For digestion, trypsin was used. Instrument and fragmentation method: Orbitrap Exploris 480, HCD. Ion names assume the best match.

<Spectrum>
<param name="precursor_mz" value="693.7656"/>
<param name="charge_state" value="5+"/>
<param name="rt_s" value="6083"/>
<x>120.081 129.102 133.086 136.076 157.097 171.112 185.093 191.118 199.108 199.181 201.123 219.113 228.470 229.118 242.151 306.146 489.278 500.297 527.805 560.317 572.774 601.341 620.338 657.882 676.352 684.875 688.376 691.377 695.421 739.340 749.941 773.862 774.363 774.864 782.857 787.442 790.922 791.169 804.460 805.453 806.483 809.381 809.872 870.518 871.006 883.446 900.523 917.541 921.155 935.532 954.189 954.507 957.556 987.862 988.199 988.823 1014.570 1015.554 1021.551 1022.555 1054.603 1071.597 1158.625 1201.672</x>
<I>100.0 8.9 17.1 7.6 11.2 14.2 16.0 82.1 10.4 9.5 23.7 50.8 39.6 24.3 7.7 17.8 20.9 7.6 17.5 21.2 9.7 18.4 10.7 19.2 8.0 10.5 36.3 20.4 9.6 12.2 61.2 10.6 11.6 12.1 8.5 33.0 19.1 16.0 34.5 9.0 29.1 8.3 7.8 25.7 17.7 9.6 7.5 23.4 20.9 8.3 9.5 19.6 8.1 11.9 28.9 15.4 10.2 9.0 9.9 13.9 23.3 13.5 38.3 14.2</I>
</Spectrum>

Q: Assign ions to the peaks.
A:
m/z 620.338: y5
m/z 691.377: y6
m/z 804.460: y7
m/z 917.541: y8
m/z 1054.603: y9
m/z 527.805: y9++
m/z 1201.672: y10
m/z 601.341: y10++
m/z 657.882: y11++
m/z 749.941: y13++
m/z 500.297: y13+++
m/z 806.483: y14++
m/z 870.518: y16++
m/z 921.155: y25+++
m/z 987.862: y27+++
m/z 1021.551: y28+++
m/z 219.113: b2
m/z 306.146: b3
m/z 129.102: y1-H2O
m/z 900.523: y8-NH3
m/z 191.118: a2
m/z 157.097: int. SP-CO
m/z 171.112: int. PT-CO
m/z 185.093: int. SP
m/z 199.108: int. PT
m/z 201.123: int. TV
m/z 242.151: int. GAI
m/z 120.081: imm(F)
m/z 988.199: y27+++ 13C

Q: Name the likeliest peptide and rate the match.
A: AFSPTTVNTGRGMEFEGAIIALFHLLATRTDK
Probability correct: 0.99